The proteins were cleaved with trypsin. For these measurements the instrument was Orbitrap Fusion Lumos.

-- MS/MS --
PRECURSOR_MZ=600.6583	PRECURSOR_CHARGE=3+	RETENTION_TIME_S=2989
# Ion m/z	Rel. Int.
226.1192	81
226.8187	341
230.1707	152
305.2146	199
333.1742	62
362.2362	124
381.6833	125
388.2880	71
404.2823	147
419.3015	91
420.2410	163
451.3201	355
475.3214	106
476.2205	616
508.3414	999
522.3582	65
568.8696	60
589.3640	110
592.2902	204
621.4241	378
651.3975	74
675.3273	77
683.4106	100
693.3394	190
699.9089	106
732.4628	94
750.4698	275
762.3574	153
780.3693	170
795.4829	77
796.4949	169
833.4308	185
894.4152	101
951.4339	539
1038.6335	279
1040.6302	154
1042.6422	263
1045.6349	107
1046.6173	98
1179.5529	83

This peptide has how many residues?
A total of 12 residues.

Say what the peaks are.
ion	m/z
intact tag	305.21
b1	420.24
y1	451.32
y2	508.34
b3	592.29
y3	621.42
b4-H2O	675.33
b4	693.34
y4-H2O	732.46
y4	750.47
b5-H2O	762.36
b5	780.37
b6	894.42
b7	951.43
b9	1179.55

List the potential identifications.
[TMTpro]-N[Deamidated]GDTSNGVELGK[TMTpro], probability 0.99

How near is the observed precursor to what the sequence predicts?
theoretical_mz=600.6592; error=-1.5 ppm.

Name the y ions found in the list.
y1, y2, y3 and y4.

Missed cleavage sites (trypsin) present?
None present.